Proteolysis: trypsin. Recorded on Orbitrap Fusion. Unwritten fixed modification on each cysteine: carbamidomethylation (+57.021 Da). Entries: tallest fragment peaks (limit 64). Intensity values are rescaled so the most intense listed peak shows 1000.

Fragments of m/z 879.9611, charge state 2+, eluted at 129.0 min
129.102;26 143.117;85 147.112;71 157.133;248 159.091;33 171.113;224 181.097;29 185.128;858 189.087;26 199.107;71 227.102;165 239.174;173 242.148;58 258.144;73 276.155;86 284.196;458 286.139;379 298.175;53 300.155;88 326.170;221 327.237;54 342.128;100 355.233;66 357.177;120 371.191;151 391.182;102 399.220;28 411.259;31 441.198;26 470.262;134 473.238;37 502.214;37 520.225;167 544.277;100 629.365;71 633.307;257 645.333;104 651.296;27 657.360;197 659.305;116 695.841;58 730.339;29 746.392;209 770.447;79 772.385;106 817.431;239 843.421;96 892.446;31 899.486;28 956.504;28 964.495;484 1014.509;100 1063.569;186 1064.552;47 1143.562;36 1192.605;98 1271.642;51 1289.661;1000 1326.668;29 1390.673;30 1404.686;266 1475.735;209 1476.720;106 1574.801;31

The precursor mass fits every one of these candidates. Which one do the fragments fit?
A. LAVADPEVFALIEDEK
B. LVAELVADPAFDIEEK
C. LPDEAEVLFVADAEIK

Option A. For the b and y ions, the match counts are 19 for A, 5 for B and 3 for C.

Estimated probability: 99%
Ion assignments: 129.102 (y1-H2O) | 143.117 (internal AV-CO) | 147.112 (y1) | 157.133 (a2) | 171.113 (internal AV) | 185.128 (b2) | 199.107 (internal PE-CO) | 227.102 (internal PE) | 242.148 (internal AVA) | 258.144 (y2-H2O) | 276.155 (y2) | 284.196 (b3) | 286.139 (internal VAD) | 326.170 (internal PEV) | 327.237 (a4) | 342.128 (internal DPE) | 355.233 (b4) | 357.177 (internal AVAD) | 391.182 (y3) | 441.198 (internal DPEV) | 470.262 (b5) | 473.238 (internal PEVF) | 502.214 (y4-H2O) | 520.225 (y4) | 544.277 (internal PEVFA) | 633.307 (y5) | 645.333 (y11 2+) | 657.360 (internal PEVFAL) | 746.392 (y6) | 817.431 (y7) | 964.495 (y8) | 1063.569 (y9) | 1192.605 (y10) | 1271.642 (y11-H2O) | 1289.661 (y11) | 1404.686 (y12) | 1475.735 (y13) | 1574.801 (y14)